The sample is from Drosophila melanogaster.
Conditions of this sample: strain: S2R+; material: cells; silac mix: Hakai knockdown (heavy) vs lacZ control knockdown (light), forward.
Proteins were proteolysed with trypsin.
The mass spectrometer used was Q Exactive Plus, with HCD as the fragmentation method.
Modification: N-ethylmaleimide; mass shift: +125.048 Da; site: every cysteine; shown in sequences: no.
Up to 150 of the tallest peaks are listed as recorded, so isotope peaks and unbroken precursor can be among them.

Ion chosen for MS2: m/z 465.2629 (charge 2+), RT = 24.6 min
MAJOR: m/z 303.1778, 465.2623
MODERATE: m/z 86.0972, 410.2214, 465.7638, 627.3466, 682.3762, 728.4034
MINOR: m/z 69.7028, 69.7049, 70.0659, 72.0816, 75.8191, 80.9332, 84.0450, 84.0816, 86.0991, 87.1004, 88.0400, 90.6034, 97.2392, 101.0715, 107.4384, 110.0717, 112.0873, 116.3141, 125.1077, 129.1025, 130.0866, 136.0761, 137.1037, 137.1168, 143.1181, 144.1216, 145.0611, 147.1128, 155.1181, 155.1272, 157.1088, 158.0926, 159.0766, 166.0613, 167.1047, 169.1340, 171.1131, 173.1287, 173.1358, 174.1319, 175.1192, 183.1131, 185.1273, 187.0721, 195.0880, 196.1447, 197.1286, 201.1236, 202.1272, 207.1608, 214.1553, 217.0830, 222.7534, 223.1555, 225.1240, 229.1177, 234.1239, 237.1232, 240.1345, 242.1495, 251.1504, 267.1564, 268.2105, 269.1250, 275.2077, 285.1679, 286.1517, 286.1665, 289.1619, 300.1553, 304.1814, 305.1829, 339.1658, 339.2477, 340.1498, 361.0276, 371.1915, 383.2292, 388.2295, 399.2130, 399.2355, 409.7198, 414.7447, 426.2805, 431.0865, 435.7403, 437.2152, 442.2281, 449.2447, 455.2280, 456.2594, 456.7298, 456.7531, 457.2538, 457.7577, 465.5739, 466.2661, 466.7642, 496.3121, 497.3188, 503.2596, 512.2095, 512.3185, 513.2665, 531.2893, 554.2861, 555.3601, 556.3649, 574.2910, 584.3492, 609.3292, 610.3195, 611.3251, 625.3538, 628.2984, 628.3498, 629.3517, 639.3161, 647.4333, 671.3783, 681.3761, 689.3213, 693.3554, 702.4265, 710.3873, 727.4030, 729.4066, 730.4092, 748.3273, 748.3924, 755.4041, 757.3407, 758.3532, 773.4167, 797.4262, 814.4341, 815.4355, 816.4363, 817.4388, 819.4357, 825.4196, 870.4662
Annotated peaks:
m/z 175.1192: y1 +R
m/z 303.1778: y2 +Q
m/z 531.2893: y4 +LD
m/z 773.4167: y6 +LE
m/z 399.2355: b3 +RLE
m/z 512.3185: b4 +L
m/z 627.3466: b5 +D
m/z 755.4041: b6 +Q
m/z 157.1088: y1-H2O
m/z 158.0926: y1-NH3
m/z 285.1679: y2-H2O
m/z 286.1517: y2-NH3
m/z 610.3195: b5-NH3
m/z 456.2594: parent-H2O(2+)
m/z 456.7531: parent-NH3(2+)
m/z 465.2623: parent(2+)
m/z 201.1236: int(LD-CO)
m/z 229.1177: int(LD)
m/z 84.0450: Imm-E-H2O
m/z 86.0972: Imm-L/I
m/z 88.0400: Imm-D
m/z 101.0715: Imm-Q
m/z 112.0873: Imm-R-NH3
m/z 87.1004: Imm-L/I iso1
m/z 202.1272: int(LD-CO) iso1
m/z 304.1814: y2 iso1
m/z 305.1829: y2 iso2
m/z 465.7638: parent(2+) iso1
m/z 466.2661: parent(2+) iso2
m/z 611.3251: b5-NH3 iso1
m/z 628.3498: b5 iso1
m/z 629.3517: b5 iso2
Proposed peptide: RLELDQR, 85%
Formula: C38H68N14O13; Calculated mass: 928.5090 Da; Precursor mass error: +2.4 ppm; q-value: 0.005; From protein: Glucosidase 2 subunit beta (GCS2beta, Q9VJD1); Residues whose order the peaks leave open: L2-E3